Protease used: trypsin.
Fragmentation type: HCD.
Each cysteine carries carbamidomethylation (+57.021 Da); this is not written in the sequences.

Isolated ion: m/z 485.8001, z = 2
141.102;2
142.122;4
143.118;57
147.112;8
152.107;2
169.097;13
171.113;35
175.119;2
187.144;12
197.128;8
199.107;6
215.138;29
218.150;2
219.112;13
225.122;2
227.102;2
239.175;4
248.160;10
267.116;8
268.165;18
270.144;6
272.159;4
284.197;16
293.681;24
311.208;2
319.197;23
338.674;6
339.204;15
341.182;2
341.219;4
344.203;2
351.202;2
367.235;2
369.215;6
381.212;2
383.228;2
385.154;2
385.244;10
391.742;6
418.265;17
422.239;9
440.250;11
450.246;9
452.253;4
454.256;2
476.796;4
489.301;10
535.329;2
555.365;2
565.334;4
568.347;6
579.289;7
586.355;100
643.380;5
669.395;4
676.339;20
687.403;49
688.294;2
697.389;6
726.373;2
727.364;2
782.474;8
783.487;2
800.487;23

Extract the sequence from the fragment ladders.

Precursor record: m/z 485.8001 | charge 2+ | neutral mass 969.586 Da.

y series from the C-terminal end, starting value H2O + H+ (19.018):
y1 147.112: +128.094 = K
y2 248.160: +101.048 = T
y3 319.197: +71.037 = A
y4 418.265: +99.068 = V
y5 489.301: +71.036 = A
y6 586.355: +97.054 = P
y7 687.403: +101.048 = T
y8 800.487: +113.084 = L/I
Going from the last y ion to the whole peptide (MH+): 170.11 = possibly A + V, or G + L/I

b-ion series, N-terminus onward, starting at 1.007 (a proton):
b2 171.113: +170.106 = possibly A + V, or G + L/I
b3 284.197: +113.084 = L/I
b4 385.244: +101.047 = T

Reading, N- to C-terminus: (170.106 Da)LTPAVATK (unresolved stretches are given as masses). L stands for leucine or isoleucine, which have the same mass.

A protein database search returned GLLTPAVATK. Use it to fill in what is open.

GL accounts for the 170.106 gap (calc. 170.106).
The peptide's calculated mass is 969.586 Da.

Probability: 99%
Fragment matches: {"y1": 147.112, "y2": 248.160, "y3": 319.197, "y4": 418.265, "y5": 489.301, "y6": 586.355, "y6++": 293.681, "y7": 687.403, "y7++": 344.203, "y8": 800.487, "b2": 171.113, "b3": 284.197, "b4": 385.244, "y6-H2O": 568.347, "y7-H2O": 669.395, "y8-H2O": 782.474, "y8-H2O++": 391.742, "b4-H2O": 367.235, "a2": 143.118, "p-H2O++": 476.796, "int(PA-CO)": 141.102, "int(PA)": 169.097, "int(LT-CO)": 187.144, "int(LT-H2O)": 197.128, "int(TP)": 199.107, "int(LT)": 215.138, "int(PAV)": 268.165, "int(TPA)": 270.144, "int(VAT)": 272.159, "int(PAVA)": 339.204, "int(TPAV)": 369.215, "int(LTPA)": 383.228, "int(PAVAT)": 440.250}